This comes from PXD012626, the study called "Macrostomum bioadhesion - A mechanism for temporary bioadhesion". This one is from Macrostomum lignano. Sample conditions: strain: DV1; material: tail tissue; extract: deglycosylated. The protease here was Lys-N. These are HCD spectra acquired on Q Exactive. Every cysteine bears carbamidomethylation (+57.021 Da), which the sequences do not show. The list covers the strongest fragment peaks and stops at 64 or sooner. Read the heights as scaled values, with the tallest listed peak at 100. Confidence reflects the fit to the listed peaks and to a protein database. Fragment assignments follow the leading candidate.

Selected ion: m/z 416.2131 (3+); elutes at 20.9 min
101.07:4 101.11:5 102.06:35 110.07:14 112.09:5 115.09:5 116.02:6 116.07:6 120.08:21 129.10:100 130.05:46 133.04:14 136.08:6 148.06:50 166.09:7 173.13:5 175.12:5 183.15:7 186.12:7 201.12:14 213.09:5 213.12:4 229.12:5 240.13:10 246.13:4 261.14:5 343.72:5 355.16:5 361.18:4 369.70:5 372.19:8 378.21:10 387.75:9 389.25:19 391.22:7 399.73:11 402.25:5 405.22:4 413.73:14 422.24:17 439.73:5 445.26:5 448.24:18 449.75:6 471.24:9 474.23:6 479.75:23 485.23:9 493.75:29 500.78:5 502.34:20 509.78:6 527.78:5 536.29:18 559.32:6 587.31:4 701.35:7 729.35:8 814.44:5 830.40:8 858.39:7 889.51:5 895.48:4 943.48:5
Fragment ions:
- y1, 148.06
- y2, 261.14
- b3, 372.19
- b6^2+, 378.21
- b7^2+, 413.73
- b8^2+, 493.75
- y1-18, 130.05
- b2-18, 240.13
- b3-17, 355.16
- b6-17^2+, 369.70
- b7-17^2+, 405.22
- b8-17^2+, 485.23
- a1, 101.11
- imm E, 102.06
- imm R-17, 112.09
- imm C(cam), 133.04
Interpretation: KENLNRACLE [0.99]
Elemental formula: C50H87N17O18S; Calculated monoisotopic mass: 1245.6136 Da; Precursor mass error: +3.1 ppm; Matched intensity: 34%; Backbone bonds with an ion: 5 of 9; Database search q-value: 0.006; Observed mass: 1245.617 Da